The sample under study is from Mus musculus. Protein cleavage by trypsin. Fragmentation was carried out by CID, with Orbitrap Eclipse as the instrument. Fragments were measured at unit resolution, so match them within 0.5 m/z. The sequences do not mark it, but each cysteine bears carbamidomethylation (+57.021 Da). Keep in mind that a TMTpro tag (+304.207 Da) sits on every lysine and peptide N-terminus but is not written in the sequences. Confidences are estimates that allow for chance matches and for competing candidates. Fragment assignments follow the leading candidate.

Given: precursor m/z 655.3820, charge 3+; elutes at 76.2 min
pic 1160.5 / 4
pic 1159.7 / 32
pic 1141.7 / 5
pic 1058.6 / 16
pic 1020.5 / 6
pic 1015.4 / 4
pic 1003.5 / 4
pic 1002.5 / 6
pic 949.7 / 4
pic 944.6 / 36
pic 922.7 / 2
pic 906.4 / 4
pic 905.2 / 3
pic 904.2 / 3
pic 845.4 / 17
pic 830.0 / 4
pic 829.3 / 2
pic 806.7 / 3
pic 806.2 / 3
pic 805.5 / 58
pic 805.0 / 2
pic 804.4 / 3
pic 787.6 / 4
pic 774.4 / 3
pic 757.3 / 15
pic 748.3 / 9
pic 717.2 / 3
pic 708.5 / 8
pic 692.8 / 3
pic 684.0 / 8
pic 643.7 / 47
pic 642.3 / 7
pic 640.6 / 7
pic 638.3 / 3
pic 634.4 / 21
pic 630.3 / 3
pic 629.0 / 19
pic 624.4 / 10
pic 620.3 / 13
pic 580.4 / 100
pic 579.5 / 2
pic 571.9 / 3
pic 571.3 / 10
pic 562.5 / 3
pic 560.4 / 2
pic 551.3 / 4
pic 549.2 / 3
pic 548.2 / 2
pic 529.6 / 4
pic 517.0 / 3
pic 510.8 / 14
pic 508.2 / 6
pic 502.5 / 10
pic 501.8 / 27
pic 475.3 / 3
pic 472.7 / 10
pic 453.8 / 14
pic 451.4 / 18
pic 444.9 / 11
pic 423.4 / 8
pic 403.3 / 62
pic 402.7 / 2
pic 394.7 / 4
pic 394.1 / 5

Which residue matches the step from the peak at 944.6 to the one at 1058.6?
The gap amounts to 114.0; the matching residue is asparagine (N) at residue mass 114.0.

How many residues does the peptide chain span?
Residues: 13.

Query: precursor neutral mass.
1963.124 Da. Working: subtract the proton mass 1.00728 from the m/z, then multiply by 3.

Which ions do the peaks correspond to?
ion	m/z
y4++	403.3
y1	451.4
y5++	453.8
b7++	472.7
y6-H2O++	501.8
y6++	510.8
y7++	560.4
b9-H2O++	571.3
y2	580.4
y9++	624.4
b10++	629.0
y3	708.5
b12++	757.3
y4	805.5
b6	845.4
y5	906.4
b7	944.6
y6	1020.5
b8	1058.6
b9	1159.7
b9 M+1	1160.5

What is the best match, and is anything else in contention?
{"LELGGAVNTPQEK": 0.99}

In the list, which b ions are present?
b6, b7, b8, b9, b10 and b12.

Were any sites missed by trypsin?
Count: 0.